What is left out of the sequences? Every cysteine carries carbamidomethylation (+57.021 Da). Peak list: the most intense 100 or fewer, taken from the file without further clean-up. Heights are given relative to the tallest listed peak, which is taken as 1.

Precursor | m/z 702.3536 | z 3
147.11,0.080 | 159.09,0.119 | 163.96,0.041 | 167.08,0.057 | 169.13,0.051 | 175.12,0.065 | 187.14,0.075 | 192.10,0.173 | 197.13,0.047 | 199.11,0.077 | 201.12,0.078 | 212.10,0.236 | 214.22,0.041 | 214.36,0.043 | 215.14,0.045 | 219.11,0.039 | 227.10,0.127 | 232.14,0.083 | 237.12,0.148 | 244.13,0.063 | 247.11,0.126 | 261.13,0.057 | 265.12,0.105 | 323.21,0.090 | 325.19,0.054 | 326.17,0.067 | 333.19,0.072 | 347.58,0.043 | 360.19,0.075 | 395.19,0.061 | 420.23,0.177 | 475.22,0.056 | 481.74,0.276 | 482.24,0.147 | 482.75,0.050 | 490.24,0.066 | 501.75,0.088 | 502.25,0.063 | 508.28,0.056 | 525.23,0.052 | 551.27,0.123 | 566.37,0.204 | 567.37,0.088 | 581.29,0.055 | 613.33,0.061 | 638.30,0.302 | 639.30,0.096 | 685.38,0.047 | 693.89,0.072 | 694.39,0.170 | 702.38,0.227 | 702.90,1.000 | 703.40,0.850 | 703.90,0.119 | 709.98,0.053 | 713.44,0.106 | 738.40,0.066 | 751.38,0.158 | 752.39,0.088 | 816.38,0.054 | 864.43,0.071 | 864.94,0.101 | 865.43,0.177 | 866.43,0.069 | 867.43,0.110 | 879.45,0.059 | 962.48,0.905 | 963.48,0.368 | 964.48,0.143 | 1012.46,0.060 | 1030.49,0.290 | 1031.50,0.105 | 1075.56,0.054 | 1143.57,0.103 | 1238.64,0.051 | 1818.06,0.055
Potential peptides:
* YTIM(+15.99)VDKYIPNISMCLK [0.99]
Chemical formula: C94H153N21O27S3 | Cleavages seen: 12 of 16 | From protein: Condensin-2 complex subunit D3 (NCAPD3, P42695) | Protein positions: 972-988 | Taxon: Homo sapiens | Precursor neutral mass: 2104.039 Da | Order taken from the database: Y1-T2, V5-K7, C15-L16
What each peak is: 147.11 [y1+]; 187.14 [int(TI-CO)]; 197.13 [int(TI-H2O)]; 201.12 [int(IS)]; 212.10 [int(PN)]; 215.14 [int(TI)]; 237.12 [a2+]; 244.13 [int(DK)]; 247.11 [b2-H2O+]; 261.13 [int(IM(+15.99))]; 265.12 [b2+]; 325.19 [int(IPN)]; 360.19 [b3-H2O+]; 420.23 [y3+]; 475.22 [int(IM(+15.99)VD)]; 481.74 [y8++]; 482.24 [y8++ M+1]; 482.75 [y8++ M+2]; 490.24 [int(M(+15.99)VDK)]; 525.23 [b4+]; 551.27 [y4+]; 638.30 [y5+]; 639.30 [y5+ M+1]; 751.38 [y6+]; 752.39 [y6+ M+1]; 864.43 [y14++]; 864.94 [y14++ M+1]; 865.43 [y7+]; 866.43 [y7+ M+1]; 867.43 [b7+]; 962.48 [y8+]; 963.48 [y8+ M+1]; 964.48 [y8+ M+2]; 1030.49 [b8+]; 1031.50 [b8+ M+1]; 1075.56 [y9+]; 1143.57 [b9+]

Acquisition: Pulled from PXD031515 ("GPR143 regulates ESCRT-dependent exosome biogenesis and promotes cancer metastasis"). The sample originates from Homo sapiens. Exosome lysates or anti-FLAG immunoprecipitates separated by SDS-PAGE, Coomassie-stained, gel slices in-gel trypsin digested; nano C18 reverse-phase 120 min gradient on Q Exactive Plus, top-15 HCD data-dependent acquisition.